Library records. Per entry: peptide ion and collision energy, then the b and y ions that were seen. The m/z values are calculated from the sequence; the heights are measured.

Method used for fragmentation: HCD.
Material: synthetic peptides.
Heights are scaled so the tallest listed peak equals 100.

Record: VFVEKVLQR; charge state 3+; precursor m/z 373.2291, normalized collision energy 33
[175.119,58] "y1"|[247.144,27] "b2"|[303.178,23] "y2"|[322.216,16] "y5^2"|[386.737,10] "y6^2"|[416.262,61] "y3"
[436.272,8] "y7^2"|[509.806,10] "y8^2"|[515.330,100] "y4"|[643.425,77] "y5"|[772.468,90] "y6"|[871.536,9] "y7"

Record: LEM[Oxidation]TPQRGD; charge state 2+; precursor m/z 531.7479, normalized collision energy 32
[134.045,5] "y1"|[243.134,36] "b2"|[286.643,12] "y5^2"|[390.169,11] "b3"|[410.685,7] "y7^2"|[572.279,100] "y5"
[673.326,54] "y6"|[820.362,49] "y7"|[949.404,14] "y8"

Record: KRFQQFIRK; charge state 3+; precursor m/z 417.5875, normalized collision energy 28
[147.113,6] "y1"|[208.653,2] "y3^2"|[216.640,6] "b3^2"|[280.669,20] "b4^2"|[282.187,10] "y4^2"|[285.203,4] "b2"
[303.214,14] "y2"|[344.698,6] "b5^2"|[416.298,72] "y3"|[432.272,6] "b3"|[474.774,2] "b7^2"|[483.780,6] "y7^2"
[552.825,4] "b8^2"|[560.330,21] "b4"|[561.830,80] "y8^2"|[563.366,100] "y4"|[688.389,7] "b5"|[691.425,34] "y5"
[819.484,2] "y6"

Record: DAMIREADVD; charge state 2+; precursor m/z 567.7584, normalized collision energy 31
[134.045,22] "y1"|[187.071,19] "b2"|[233.113,14] "y2"|[318.112,15] "b3"|[358.673,7] "b6^2"|[451.705,4] "b8^2"
[587.297,5] "b5"|[704.321,15] "y6"|[716.340,22] "b6"|[787.377,15] "b7"|[817.405,19] "y7"|[902.404,100] "b8"
[948.445,15] "y8"|[1001.472,12] "b9"